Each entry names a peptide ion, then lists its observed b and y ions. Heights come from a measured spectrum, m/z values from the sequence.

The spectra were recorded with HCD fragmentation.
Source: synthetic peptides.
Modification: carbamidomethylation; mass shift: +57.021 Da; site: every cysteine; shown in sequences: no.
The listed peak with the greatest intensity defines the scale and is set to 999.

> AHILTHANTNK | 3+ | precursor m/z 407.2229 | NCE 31
147.113,120 [y1]
209.103,999 [b2]
261.156,80 [y2]
322.187,230 [b3]
337.193,150 [b6(2+)]
342.675,200 [y6(2+)]
362.203,60 [y3]
372.711,40 [b7(2+)]
393.199,160 [y7(2+)]
429.733,80 [b8(2+)]
435.271,60 [b4]
449.741,110 [y8(2+)]
476.246,130 [y4]
480.257,30 [b9(2+)]
506.283,110 [y9(2+)]
536.319,90 [b5]
537.278,30 [b10(2+)]
547.283,280 [y5]
574.812,20 [y10(2+)]
673.378,10 [b6]
684.342,90 [y6]
785.390,110 [y7]
898.474,30 [y8]

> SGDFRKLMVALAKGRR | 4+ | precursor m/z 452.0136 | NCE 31
145.061,200 [b2]
175.119,225 [y1]
258.672,50 [y4(2+)]
260.088,100 [b3]
294.190,75 [y5(2+)]
334.539,25 [y9(3+)]
346.180,25 [b6(2+)]
350.732,175 [y6(2+)]
386.251,699 [y7(2+)]
388.242,75 [y3]
402.722,250 [b7(2+)]
435.785,899 [y8(2+)]
466.966,75 [y12(3+)]
468.242,100 [b8(2+)]
501.305,874 [y9(2+)]
515.989,999 [y13(3+)]
517.776,25 [b9(2+)]
544.312,25 [b15(3+)]
554.331,724 [y14(3+)]
557.848,175 [y10(2+)]
573.338,949 [y15(3+)]
587.374,50 [y5]
621.895,50 [y11(2+)]
691.352,150 [b6]
804.436,25 [b7]

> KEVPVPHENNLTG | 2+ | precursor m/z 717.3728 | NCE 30
177.087,130 [y2]
258.145,170 [b2]
290.171,20 [y3]
357.213,859 [b3]
394.227,10 [b7(2+)]
454.266,130 [b4]
458.748,30 [b8(2+)]
515.769,70 [b9(2+)]
539.270,20 [y10(2+)]
553.334,719 [b5]
572.791,629 [b10(2+)]
629.333,440 [b11(2+)]
647.299,10 [y6]
650.387,30 [b6]
679.857,150 [b12(2+)]
784.358,80 [y7]
787.446,80 [b7]
881.411,999 [y8]
916.489,70 [b8]
980.480,40 [y9]
1030.532,50 [b9]
1077.532,589 [y10]
1144.575,70 [b10]
1176.601,130 [y11]
1257.659,40 [b11]
1305.643,40 [y12]

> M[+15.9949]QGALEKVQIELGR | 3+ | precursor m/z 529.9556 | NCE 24
232.140,20 [y2]
276.101,230 [b2]
294.179,10 [y5(2+)]
333.123,40 [b3]
345.224,50 [y3]
358.208,20 [y6(2+)]
404.160,60 [b4]
407.743,30 [y7(2+)]
437.229,30 [b8(2+)]
471.790,70 [y8(2+)]
474.267,120 [y4]
501.258,50 [b9(2+)]
517.244,30 [b5]
536.311,210 [y9(2+)]
557.800,20 [b10(2+)]
587.351,140 [y5]
592.854,200 [y10(2+)]
622.321,10 [b11(2+)]
628.372,180 [y11(2+)]
646.286,30 [b6]
656.883,999 [y12(2+)]
715.410,90 [y6]
720.912,90 [y13(2+)]
774.381,20 [b7]
814.478,50 [y7]

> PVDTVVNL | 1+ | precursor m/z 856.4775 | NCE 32
197.128,240 [b2]
246.145,70 [y2]
312.155,999 [b3]
345.213,30 [y3]
413.203,959 [b4]
512.271,579 [b5]
611.340,230 [b6]
725.383,50 [b7]

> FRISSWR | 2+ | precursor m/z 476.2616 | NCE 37
175.119,694 [y1]
304.177,278 [b2]
361.198,83 [y2]
402.727,139 [y6(2+)]
417.261,28 [b3]
448.230,139 [y3]
504.293,111 [b4]
535.262,694 [y4]
591.325,416 [b5]
648.346,999 [y5]
777.404,111 [b6]

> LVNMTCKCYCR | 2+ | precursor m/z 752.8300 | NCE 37
175.119,270 [y1]
213.160,390 [b2]
327.203,450 [b3]
498.213,220 [y3]
524.212,80 [y7(2+)]
589.732,90 [y8(2+)]
646.754,220 [y9(2+)]
658.244,559 [y4]
786.339,340 [y5]
946.369,709 [y6]
1047.417,999 [y7]
1178.457,300 [y8]
1292.500,639 [y9]

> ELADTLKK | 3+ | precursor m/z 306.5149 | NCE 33
147.113,615 [y1]
194.650,19 [y3(2+)]
245.173,269 [y4(2+)]
275.208,999 [y2]
302.687,230 [y5(2+)]
338.205,211 [y6(2+)]
388.292,442 [y3]
489.340,788 [y4]
604.366,788 [y5]
675.404,154 [y6]

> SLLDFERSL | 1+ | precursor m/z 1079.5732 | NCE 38
132.102,10 [y1]
201.123,729 [b2]
219.134,100 [y2]
314.207,160 [b3]
375.235,360 [y3]
429.234,400 [b4]
504.278,80 [y4]
576.303,40 [b5]
651.346,999 [y5]
705.345,40 [b6]
766.373,90 [y6]
861.446,180 [b7]
879.457,170 [y7]
948.479,50 [b8]

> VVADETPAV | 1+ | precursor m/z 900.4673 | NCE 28
189.123,30 [y2]
199.144,130 [b2]
270.181,60 [b3]
286.176,999 [y3]
385.208,140 [b4]
387.224,320 [y4]
514.251,150 [b5]
615.298,450 [b6]
702.330,30 [y7]
712.351,40 [b7]
783.388,80 [b8]